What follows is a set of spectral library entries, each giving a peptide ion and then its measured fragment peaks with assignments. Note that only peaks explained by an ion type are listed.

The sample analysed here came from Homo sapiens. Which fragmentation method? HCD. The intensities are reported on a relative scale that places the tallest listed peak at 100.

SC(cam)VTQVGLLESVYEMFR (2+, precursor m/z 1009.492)
120.082	14	F immonium
136.076	30	Y immonium
175.119	45	y1
230.114	14	internal TQ
322.189	32	y2
453.232	27	y3
582.276	31	y4
657.314	15	b6-H2O
658.293	14	b6-NH3
675.314	28	b6
745.344	42	y5
844.407	15	y6
845.414	29	b8
931.440	62	y7
958.513	13	b9
1060.471	73	y8
1173.567	42	y9
1286.651	17	y10
1343.670	100	y11
Certainty: very high

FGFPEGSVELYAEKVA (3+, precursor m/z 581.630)
120.081	100	F immonium
136.075	12	Y immonium
177.102	10	a2
205.097	19	b2
284.125	8	internal PEG
446.271	7	y4
464.576	28	y13+++
517.311	23	y5
583.321	21	y11++
638.834	7	y12-H2O++
647.834	18	y12++
680.372	37	y6
687.360	5	y13-H2O++
687.856	6	y13-NH3++
696.360	87	y13++
793.456	24	y7
922.499	28	y8
1021.572	9	y9
1165.619	33	y11
1294.667	14	y12
Certainty: very high

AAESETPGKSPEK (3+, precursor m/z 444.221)
102.055	22	E immonium
115.087	100	a2
129.102	25	y1-H2O
130.086	7	y1-NH3
143.082	79	b2
147.113	19	y1
173.092	11	internal AE-CO
189.087	8	internal ES-CO
199.071	9	internal ES-H2O
201.087	12	internal AE
217.082	19	internal ES
231.098	5	internal ET
244.129	6	a3
272.124	5	b3
283.176	8	internal PGK
318.129	7	internal SET
371.708	29	y7++
373.208	11	y3
422.232	17	y8++
460.241	9	y4
521.265	8	y10-H2O++
530.269	39	y10++
585.785	41	y11-H2O++
594.791	59	y11++
630.308	26	y12++
742.408	72	y7
843.457	15	y8
Certainty: very high